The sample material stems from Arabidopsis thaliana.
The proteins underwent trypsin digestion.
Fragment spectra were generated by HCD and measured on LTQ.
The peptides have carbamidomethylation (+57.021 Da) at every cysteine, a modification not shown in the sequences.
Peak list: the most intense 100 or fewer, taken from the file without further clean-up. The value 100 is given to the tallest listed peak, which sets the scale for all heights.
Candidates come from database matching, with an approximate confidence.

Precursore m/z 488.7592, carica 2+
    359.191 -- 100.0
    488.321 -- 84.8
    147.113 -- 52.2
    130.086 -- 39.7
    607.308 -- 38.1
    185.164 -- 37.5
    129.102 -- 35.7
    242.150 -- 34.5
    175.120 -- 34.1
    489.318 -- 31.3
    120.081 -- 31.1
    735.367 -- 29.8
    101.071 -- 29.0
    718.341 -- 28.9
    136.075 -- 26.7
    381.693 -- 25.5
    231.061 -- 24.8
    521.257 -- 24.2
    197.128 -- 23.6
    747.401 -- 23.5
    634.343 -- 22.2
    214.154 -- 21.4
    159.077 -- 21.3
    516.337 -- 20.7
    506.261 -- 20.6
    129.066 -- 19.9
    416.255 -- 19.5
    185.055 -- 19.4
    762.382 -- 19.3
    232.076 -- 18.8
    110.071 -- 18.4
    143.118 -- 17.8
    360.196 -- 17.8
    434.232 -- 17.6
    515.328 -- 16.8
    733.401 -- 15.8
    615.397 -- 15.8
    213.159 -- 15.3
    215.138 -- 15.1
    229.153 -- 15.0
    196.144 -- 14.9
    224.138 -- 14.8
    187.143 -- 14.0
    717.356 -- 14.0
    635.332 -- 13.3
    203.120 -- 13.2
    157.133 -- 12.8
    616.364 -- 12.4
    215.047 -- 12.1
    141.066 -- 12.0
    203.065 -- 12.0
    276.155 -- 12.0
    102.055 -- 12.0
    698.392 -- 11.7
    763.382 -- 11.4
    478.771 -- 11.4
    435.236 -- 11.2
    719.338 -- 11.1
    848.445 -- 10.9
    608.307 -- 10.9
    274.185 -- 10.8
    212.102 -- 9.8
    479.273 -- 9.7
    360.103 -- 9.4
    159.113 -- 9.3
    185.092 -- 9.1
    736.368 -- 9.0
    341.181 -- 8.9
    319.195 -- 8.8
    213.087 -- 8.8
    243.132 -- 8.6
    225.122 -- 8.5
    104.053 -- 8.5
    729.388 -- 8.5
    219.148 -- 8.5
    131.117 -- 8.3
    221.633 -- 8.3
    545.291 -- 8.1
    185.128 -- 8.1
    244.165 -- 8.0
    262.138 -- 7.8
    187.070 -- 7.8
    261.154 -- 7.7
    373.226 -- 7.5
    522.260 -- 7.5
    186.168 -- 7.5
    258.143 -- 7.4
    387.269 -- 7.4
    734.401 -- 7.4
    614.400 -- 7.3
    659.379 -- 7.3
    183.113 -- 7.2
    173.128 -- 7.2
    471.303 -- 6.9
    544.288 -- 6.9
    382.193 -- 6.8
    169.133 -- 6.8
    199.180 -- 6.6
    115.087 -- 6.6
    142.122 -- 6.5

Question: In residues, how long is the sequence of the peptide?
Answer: Residues: 9.

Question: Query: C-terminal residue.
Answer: Lysine (K).

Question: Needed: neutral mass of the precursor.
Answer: M = (m/z − 1.00728) × 2 = 975.504 Da.

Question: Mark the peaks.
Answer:
147.113 y1 +K
262.138 y2 +D
359.191 y3 +P
506.261 y4 +F
607.308 y5 +T
735.367 y6 +Q
848.445 y7 +I
129.066 b2 +GA
242.150 b3 +I
129.102 y1-H2O
130.086 y1-NH3
341.181 y3-H2O
717.356 y6-H2O
718.341 y6-NH3
224.138 b3-H2O
101.071 a2
214.154 a3
120.081 immonium F
360.196 y3 isotope
608.307 y5 isotope
719.338 y6-NH3 isotope
736.368 y6 isotope

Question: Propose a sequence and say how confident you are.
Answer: GAIQTFPDK
Confidence: almost certain
Lower-ranked matches: none close

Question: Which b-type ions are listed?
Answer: b2 and b3.

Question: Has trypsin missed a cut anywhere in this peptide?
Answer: No site was missed.